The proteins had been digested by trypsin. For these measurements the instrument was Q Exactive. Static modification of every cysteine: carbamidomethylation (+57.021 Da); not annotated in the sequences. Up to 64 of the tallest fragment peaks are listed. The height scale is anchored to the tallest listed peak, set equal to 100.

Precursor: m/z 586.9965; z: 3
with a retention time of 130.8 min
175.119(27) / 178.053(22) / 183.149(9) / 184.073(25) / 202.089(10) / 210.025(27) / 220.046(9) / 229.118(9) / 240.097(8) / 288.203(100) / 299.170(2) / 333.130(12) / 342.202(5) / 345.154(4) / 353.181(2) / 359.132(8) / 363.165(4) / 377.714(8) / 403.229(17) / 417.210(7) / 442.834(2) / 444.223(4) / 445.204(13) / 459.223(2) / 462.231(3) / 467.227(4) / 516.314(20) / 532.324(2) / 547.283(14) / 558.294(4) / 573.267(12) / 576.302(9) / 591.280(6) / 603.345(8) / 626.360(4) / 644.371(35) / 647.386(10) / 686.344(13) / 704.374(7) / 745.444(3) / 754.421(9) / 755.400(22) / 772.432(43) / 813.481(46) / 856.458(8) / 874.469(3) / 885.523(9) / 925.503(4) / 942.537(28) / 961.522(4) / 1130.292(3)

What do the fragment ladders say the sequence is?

Precursor m/z = 586.9965, charge = 3+, neutral mass = 1757.968 Da.

Reading the y ions from the C-terminus, with water plus a proton (19.018) as the start:
y1 175.119: +156.101 = R
y2 288.203: +113.084 = L/I
y3 403.229: +115.026 = D
y4 516.314: +113.085 = L/I
y5 644.371: +128.057 = Q
y6 772.432: +128.061 = Q
y7 885.523: +113.091 = L/I
y8 942.537: +57.014 = G
Final y -> MH+: 816.44 = an unassigned stretch

b ladder from the N-terminus, baseline proton = 1.007:
b ion 363.165: +362.158 = an unassigned stretch
b ion 462.231: +99.066 = V
b ion 591.280: +129.049 = E
b ion 874.469: +283.189 = an unassigned stretch

b 591.280 plus y 942.537 differs from the neutral mass plus two protons by 226.17 = possibly L/I + L/I

From these steps alone: <362.158>VE<226.17>GLQQLDLR. Leu and Ile weigh the same, so both are written L.

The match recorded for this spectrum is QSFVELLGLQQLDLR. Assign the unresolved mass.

QSF accounts for the 362.158 gap (calc. 362.159).
LL accounts for the 226.17 gap (calc. 226.168).
Peptide mass: 1757.968 Da (calculated).

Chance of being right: 99%
Fragment ions: 288.203 (y2), 772.432 (y6), 644.371 (y5), 942.537 (y8), 175.119 (y1), 755.400 (y6-NH3), 516.314 (y4), 403.229 (y3), 445.204 (b4-NH3), 686.344 (b6-H2O), 573.267 (b5-H2O), 229.118 (int. VE), 754.421 (y6-H2O), 885.523 (y7), 856.458 (b8-H2O), 377.714 (y6-H2O 2+), 591.280 (b5), 342.202 (int. VEL), 626.360 (y5-H2O), 444.223 (b4-H2O), 345.154 (b3-H2O), 925.503 (y8-NH3), 363.165 (b3), 462.231 (b4), 874.469 (b8), 299.170 (int. GLQ)